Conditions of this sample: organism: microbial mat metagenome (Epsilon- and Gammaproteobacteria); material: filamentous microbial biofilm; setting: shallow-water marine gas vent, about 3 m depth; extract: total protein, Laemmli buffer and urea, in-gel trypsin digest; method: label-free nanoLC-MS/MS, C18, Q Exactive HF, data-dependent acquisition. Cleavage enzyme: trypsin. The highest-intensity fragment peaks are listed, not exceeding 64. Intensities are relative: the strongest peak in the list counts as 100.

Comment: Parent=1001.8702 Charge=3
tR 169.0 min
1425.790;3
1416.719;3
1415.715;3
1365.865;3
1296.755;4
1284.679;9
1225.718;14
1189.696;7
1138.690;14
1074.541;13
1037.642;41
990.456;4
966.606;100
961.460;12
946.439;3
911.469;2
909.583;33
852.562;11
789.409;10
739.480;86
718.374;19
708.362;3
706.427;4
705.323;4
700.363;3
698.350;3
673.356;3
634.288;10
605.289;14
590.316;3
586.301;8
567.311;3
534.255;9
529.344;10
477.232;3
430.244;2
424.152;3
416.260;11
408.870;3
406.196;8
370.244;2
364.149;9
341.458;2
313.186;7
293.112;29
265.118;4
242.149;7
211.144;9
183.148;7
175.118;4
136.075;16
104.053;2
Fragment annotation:
  175.118 y(1)
  416.260 y(4)
  529.344 y(5)
  739.480 y(7)
  370.244 y(7) 2+
  852.562 y(8)
  909.583 y(9)
  966.606 y(10)
  1037.642 y(11)
  1138.690 y(12)
  1225.718 y(13)
  1296.755 y(14)
  1425.790 y(15)
  293.112 b(2)
  406.196 b(3)
  534.255 b(4)
  605.289 b(5)
  718.374 b(6)
  789.409 b(7)
  961.460 b(9)
  1074.541 b(10)
  1284.679 b(12)
  1415.715 b(13)
  700.363 b(6)-H2O
  265.118 a(2)
  183.148 internal LP-CO
  211.144 internal LP
  242.149 internal LQ
  313.186 internal LQA
  364.149 internal YEA
  424.152 internal MYE
  634.288 internal PLMYE
  705.323 internal PLMYEA
  104.053 M immonium
  136.075 Y immonium
  1416.719 b(13) isotope
Best hit: YELQAIAGDLPLMYEASTAGGIPIIGALR
ID confidence: very high
Elemental formula: C136H219N33O41S; Monoisotopic mass: 3002.5787 Da; Precursor neutral mass: 3002.589 Da; Order not fixed by the main ion series: Y1-E2, G8-D9, P11-L12, P23-I24, G26-L28